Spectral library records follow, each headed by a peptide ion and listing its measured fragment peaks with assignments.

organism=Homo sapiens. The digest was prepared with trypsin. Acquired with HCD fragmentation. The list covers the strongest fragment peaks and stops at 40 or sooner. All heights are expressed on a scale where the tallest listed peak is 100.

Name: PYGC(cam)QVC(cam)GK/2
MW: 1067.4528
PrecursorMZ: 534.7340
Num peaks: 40
74.061 5
84.045 4 imm Q-NH3
84.081 18 imm K-NH3
86.097 6
101.071 3 imm Q
110.072 8
129.102 23 y1-H2O
130.086 8 y1-NH3
133.043 7 imm C(cam)
136.076 20 imm Y
147.113 14 y1
186.124 4 y2-H2O
203.103 8
204.134 15 y2
218.059 5 internal GC(cam)
231.097 3
233.128 100 a2
261.124 20 b2
318.146 8 b3
346.117 8 internal GC(cam)Q
364.165 46 y3
374.238 5
388.163 3 internal C(cam)QV
445.187 6 internal GC(cam)QV
463.235 14 y4
478.175 4 b4
486.206 3 y8++
487.322 3
509.179 3 internal YGC(cam)Q
526.812 5
574.268 5 y5-NH3
591.296 6 y5
606.233 7 b5
625.380 3
677.301 3
705.299 4 b6
710.256 4
751.323 8 y6
808.344 61 y7
971.407 29 y8
Confidence: confident, 99%

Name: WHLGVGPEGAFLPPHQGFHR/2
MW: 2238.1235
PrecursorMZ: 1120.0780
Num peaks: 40
110.073 6 imm H
175.120 12 y1
224.120 5
307.120 13
324.148 60 b2
336.170 10
437.232 33 b3
494.255 17 b4
516.272 9 y4
565.330 14 a5
593.323 30 b5
644.331 8 y5
650.348 14 b6
878.445 12 y7
879.432 6
902.461 10
958.493 20
975.497 100 y8
1004.494 7 b10
1027.045 6 y19++
1027.539 12 y19++ 13C
1088.582 9 y9
1089.577 11 y9 13C
1111.573 17 precursor-NH3++
1151.570 10 b11
1235.640 9
1236.649 16
1264.660 32 b12
1363.700 10 y12
1364.718 11
1589.812 14 y14
1590.811 16 y14 13C
1646.837 29 y15
1647.828 43 y15 13C
1746.907 9
1802.921 13 y17
1803.923 21 y17 13C
1916.009 6 y18
1917.006 11 y18 13C
2066.026 6
Confidence: confident, 99%